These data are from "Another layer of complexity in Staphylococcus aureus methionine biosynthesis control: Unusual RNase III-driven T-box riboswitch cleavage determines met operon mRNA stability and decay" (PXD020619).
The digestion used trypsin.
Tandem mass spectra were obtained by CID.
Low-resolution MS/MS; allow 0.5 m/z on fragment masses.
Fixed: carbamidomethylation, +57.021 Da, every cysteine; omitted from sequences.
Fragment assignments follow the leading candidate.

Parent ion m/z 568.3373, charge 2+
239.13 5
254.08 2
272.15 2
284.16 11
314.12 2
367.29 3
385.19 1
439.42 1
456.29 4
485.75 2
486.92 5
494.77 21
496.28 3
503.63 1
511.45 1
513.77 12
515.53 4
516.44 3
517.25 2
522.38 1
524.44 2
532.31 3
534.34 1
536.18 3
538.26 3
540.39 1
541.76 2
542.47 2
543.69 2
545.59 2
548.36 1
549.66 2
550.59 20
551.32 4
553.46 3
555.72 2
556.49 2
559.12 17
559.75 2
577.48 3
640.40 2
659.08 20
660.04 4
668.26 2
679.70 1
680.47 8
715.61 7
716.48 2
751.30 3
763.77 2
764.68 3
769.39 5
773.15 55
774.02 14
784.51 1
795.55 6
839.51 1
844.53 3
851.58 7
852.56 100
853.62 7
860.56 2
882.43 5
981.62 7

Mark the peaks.
m/z 367.29: y3 +IVK[Label:13C(6)15N(2)]
m/z 496.28: y4 +E
m/z 680.47: y6 +LA
m/z 795.55: y7 +D
m/z 852.56: y8 +G
m/z 494.77: y9^2 +K[Label:13C(6)15N(2)]
m/z 284.16: b2 +FK[Label:13C(6)15N(2)]
m/z 456.29: b4 +GD
m/z 640.40: b6 +LA
m/z 769.39: b7 +E
m/z 882.43: b8 +I
m/z 981.62: b9 +V
m/z 551.32: b5-H2O
m/z 559.12: prec-H2O^2
m/z 853.62: y8 iso1

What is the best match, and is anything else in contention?
FK[Label:13C(6)15N(2)]GDLAEIVK[Label:13C(6)15N(2)]
Conf.: 99%

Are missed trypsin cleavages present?
No missed cleavages.